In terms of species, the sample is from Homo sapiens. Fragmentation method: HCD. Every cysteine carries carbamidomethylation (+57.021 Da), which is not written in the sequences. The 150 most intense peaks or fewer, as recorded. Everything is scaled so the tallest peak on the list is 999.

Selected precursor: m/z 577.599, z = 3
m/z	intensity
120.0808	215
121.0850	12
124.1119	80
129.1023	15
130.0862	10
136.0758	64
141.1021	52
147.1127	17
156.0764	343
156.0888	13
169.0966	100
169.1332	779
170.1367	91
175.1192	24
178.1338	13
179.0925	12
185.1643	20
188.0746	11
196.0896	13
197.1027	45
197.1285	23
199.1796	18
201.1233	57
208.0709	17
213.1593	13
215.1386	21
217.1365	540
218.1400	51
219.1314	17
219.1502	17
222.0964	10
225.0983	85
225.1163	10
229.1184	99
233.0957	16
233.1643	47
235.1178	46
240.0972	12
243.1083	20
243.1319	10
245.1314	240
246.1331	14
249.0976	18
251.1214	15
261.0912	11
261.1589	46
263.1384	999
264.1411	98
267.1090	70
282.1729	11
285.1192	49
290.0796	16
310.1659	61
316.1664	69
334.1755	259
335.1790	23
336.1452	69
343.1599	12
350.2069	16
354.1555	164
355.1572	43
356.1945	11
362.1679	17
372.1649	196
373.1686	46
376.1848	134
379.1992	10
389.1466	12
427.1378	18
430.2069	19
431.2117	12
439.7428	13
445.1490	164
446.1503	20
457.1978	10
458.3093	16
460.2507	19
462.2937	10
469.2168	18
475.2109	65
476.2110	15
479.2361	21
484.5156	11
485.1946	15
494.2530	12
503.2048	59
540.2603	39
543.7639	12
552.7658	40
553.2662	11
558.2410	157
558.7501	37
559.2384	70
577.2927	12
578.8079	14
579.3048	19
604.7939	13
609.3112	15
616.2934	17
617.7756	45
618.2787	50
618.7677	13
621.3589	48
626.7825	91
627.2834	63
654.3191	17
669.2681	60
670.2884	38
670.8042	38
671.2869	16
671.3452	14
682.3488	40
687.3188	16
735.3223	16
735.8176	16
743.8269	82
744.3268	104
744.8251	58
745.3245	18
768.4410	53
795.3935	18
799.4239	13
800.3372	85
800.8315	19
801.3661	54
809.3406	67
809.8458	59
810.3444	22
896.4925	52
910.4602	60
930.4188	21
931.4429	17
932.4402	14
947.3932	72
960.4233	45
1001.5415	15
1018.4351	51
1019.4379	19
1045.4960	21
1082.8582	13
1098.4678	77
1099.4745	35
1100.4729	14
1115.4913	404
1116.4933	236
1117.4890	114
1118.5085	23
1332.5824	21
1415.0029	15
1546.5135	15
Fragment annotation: 156.0764 y_1 +H, 285.1192 y_2 +E, 445.1490 y_3 +C, 558.2410 y_4 +L, 800.3372 y_6 +NQ, 947.3932 y_7 +F, 1018.4351 y_8 +A, 1115.4913 y_9 +P, 626.7825 y_10(2+) +H, 670.2884 y_11(2+) +S, 743.8269 y_12(2+) +F, 809.3406 y_13(2+) +M, 245.1314 b_2 +LM, 479.2361 b_4 +FS, 616.2934 b_5 +H, 931.4429 b_8 +PAF, 1045.4960 b_9 +N, 267.1090 y_2-H2O, 427.1378 y_3-H2O, 669.2681 y_5-NH3, 1098.4678 y_9-NH3, 617.7756 y_10-H2O(2+), 618.2787 y_10-NH3(2+), 735.3223 y_12-NH3(2+), 217.1365 a_2, 316.1664 internal-PAF, 354.1555 internal-FSH-H2O, 356.1945 internal-NQL, 372.1649 internal-FSH, 430.2069 internal-PAFN, 469.2168 internal-FSHP, 503.2048 internal-MFSH, 671.3452 internal-PAFNQL, 120.0808 F immonium, 121.0850 F immonium 13C, 218.1400 a_2 13C, 246.1331 b_2 13C, 355.1572 internal-FSH-H2O 13C, 373.1686 internal-FSH 13C, 431.2117 internal-PAFN 13C, 446.1503 y_3 13C, 627.2834 y_10(2+) 13C, 735.8176 y_12-NH3(2+) 13C, 744.3268 y_12(2+) 13C, 744.8251 y_12(2+) 13C2, 745.3245 y_12(2+) 13C3, 809.8458 y_13(2+) 13C, 810.3444 y_13(2+) 13C2, 932.4402 b_8 13C, 1019.4379 y_8 13C, 1099.4745 y_9-NH3 13C, 1100.4729 y_9-NH3 13C2, 1116.4933 y_9 13C, 1117.4890 y_9 13C2
Plausible peptides:
1) LMFSHPAFNQLCEH [99%]
Modifications: only the fixed ones; Chemical formula: C77H111N21O21S2; Explained intensity: 48%; Cleavages seen: 13 of 13; Protein match: FAST kinase domain-containing protein 2, mitochondrial (FASTKD2, Q9NYY8); Organism: Homo sapiens; Order taken from the database: none